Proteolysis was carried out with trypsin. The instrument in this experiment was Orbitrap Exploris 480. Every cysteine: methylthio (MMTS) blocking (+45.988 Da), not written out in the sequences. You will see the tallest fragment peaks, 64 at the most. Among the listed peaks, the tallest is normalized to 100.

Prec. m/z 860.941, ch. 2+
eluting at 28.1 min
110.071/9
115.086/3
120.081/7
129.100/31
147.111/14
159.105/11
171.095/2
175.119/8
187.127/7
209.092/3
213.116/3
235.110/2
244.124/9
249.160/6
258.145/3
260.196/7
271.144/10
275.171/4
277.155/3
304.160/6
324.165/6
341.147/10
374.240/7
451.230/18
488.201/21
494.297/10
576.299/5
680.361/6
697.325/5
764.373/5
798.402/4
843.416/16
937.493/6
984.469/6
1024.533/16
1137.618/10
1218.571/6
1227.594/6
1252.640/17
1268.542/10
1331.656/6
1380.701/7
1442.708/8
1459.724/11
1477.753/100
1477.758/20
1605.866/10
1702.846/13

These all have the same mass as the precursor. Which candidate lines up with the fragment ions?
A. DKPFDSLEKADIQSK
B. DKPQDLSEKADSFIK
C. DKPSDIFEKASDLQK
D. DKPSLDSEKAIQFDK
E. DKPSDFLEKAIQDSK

The peptide is DKPQDLSEKADSFIK (B). The b and y ions that match come to 4 for A, 12 for B, 5 for C, 5 for D and 4 for E.

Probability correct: 0.99
Matched peaks: 120.081 -> Imm-F; 147.111 -> y1; 258.145 -> internal EK; 260.196 -> y2; 341.147 -> internal PQD; 451.230 -> b4-H2O; 494.297 -> y4; 680.361 -> y6; 937.493 -> y8; 1024.533 -> y9; 1137.618 -> y10; 1227.594 -> b11; 1252.640 -> y11; 1380.701 -> y12; 1459.724 -> y13-H2O; 1477.753 -> y13; 1605.866 -> y14